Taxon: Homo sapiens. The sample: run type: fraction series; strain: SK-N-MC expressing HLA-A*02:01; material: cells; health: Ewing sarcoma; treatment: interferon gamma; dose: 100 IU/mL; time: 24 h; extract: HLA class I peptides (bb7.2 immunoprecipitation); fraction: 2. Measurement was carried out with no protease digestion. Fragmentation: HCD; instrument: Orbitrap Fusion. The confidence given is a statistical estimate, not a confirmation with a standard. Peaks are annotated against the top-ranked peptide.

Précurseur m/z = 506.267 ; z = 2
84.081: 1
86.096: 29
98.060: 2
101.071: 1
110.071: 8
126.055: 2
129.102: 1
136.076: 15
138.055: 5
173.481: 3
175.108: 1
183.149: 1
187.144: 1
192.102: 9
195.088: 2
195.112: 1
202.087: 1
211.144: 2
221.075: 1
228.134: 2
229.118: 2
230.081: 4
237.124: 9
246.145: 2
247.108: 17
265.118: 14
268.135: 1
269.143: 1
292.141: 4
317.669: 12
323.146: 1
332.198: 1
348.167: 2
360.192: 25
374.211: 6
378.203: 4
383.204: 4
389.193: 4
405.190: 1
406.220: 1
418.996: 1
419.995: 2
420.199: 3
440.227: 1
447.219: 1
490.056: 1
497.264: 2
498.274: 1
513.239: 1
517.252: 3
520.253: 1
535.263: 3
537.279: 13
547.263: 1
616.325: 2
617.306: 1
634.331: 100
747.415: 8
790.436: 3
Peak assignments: 86.096: Imm-L/I, 101.071: Imm-Q, 110.071: Imm-H, 136.076: Imm-Y, 183.149: int. IP-28, 195.088: int. GH, 195.112: int. PP, 211.144: int. IP, 228.134: y2-18, 229.118: y2-17, 237.124: a2, 246.145: y2, 247.108: b2-18, 265.118: b2, 269.143: y5^2+, 292.141: int. PGH, 317.669: y6^2+, 323.146: int. GHQ, 360.192: b3-18, 374.211: y7^2+, 378.203: b3, 383.204: y3, 389.193: int. PPGH, 420.199: int. PGHQ, 440.227: y4, 497.264: precursor-18^2+, 517.252: int. PPGHQ, 520.253: y5-17, 537.279: y5, 617.306: y6-17, 634.331: y6, 747.415: y7
What it could be: {"YTIPPGHQV": "almost certain, 99%"}
Modifications: none | Calculated monoisotopic mass: 1010.5185 Da | Backbone bonds with an ion: 6 of 8 | Protein match: Lanosterol 14-alpha demethylase (CYP51A1, Q16850) | Residues: 399-407 | Protein's organism: Homo sapiens | Observed mass: 1010.519 Da